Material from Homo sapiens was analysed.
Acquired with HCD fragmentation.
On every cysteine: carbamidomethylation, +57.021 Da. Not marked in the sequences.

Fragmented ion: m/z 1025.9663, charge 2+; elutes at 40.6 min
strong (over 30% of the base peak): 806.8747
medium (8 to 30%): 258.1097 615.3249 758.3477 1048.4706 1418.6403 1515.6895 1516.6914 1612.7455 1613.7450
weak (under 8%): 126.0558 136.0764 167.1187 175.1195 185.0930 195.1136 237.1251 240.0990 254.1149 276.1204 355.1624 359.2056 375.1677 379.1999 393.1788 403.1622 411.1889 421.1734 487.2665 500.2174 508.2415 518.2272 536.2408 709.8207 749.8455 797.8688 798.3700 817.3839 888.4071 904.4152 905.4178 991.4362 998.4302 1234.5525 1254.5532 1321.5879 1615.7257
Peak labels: 175.1195: y1 +R, 359.2056: y3 +PS, 487.2665: y4 +Q, 615.3249: y5 +Q, 904.4152: y8 +SSD, 1048.4706: y10 +GS, 1418.6403: y13 +PSW, 709.8207: y13^2, 1515.6895: y14 +P, 758.3477: y14^2, 1612.7455: y15 +P, 806.8747: y15^2, 888.4071: y16^2 +Y, 276.1204: b3 +SST, 536.2408: b5 +YP, 817.3839: b8 +PPS, 1234.5525: b12, 1321.5879: b13 +S, 797.8688: y15-18^2, 798.3700: y15-17^2, 258.1097: b3-18, 421.1734: b4-18, 518.2272: b5-18, 508.2415: a5, 167.1187: internal-PP-28, 185.0930: internal-PS, 195.1136: internal-PP, 379.1999: internal-PPPS, 136.0764: Imm-Y, 905.4178: y8+i, 1516.6914: y14+i, 1613.7450: y15+i
First choice: SSTYPPPSWGSSSDQQPSR
Confidence: confident
Also possible: -
Formula: C87H127N25O33; Cleavages seen: 13 of 18; Observed mass: 2049.918 Da; Order not fixed by the main ion series: S1-T3, P7-S8, G10-S11, P17-S18